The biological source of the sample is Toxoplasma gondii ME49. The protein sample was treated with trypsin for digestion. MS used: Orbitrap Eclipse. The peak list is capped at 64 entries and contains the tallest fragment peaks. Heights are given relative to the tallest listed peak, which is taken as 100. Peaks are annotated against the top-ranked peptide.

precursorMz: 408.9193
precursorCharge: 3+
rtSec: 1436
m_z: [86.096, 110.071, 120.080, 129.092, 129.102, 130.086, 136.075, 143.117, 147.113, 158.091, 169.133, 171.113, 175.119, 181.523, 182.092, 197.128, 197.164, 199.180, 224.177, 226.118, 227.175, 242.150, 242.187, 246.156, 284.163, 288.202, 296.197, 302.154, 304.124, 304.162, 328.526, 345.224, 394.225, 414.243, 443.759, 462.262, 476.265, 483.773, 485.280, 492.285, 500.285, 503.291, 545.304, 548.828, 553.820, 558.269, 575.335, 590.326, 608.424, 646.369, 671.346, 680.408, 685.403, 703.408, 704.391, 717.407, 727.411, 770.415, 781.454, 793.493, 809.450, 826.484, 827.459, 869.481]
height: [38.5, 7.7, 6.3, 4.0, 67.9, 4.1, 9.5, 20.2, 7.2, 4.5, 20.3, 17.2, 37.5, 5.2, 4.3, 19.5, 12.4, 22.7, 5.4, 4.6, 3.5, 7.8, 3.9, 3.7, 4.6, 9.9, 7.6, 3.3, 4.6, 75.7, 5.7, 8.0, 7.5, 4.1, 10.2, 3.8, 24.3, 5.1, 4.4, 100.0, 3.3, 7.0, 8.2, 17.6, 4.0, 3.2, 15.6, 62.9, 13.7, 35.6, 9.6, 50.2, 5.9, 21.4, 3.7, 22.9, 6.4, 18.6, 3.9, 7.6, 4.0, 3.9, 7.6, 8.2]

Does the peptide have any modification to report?
No, none to report.

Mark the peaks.
175.119 (y1), 304.162 (y2), 394.225 (y6++), 443.759 (y7++), 492.285 (y8++), 328.526 (y8+++), 548.828 (y9++), 242.187 (b2), 158.091 (y1-NH3), 558.269 (y4-NH3), 671.346 (y5-NH3), 770.415 (y6-NH3), 869.481 (y7-NH3), 483.773 (y8-NH3++), 224.177 (b2-H2O), 296.197 (int PVV), 680.408 (int PVVIRD), 86.096 (Imm-L/I)

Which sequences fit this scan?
{"KLPVVIRDER": "99%"}